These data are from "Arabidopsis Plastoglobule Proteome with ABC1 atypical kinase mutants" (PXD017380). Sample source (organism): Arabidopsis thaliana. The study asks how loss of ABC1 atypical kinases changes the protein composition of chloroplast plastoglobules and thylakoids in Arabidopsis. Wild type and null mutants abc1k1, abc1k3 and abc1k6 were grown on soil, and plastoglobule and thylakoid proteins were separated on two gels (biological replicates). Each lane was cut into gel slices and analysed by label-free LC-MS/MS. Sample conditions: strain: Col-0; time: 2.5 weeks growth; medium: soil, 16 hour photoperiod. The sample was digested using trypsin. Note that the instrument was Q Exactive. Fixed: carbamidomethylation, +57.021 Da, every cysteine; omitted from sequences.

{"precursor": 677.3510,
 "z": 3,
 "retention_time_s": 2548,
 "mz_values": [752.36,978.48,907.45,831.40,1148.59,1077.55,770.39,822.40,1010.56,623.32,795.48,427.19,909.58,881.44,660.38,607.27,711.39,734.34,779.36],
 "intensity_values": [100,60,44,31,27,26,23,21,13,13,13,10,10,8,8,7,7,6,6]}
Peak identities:
623.32: y5+
770.39: y6+ +F
907.45: y7+ +H
978.48: y8+ +A
1077.55: y9+ +V
1148.59: y10+ +A
752.36: y13++ +PEE
831.40: y15++ +GT
822.40: y15-H2O++
Best candidate: GVLVGTPEEAVAHFFETAR (90%)
Mass error: +2.1 ppm
Termini: one end was not made by the enzyme
Stretches of unproven order: G1-V4, G5-T6, P7-E9, F15-R19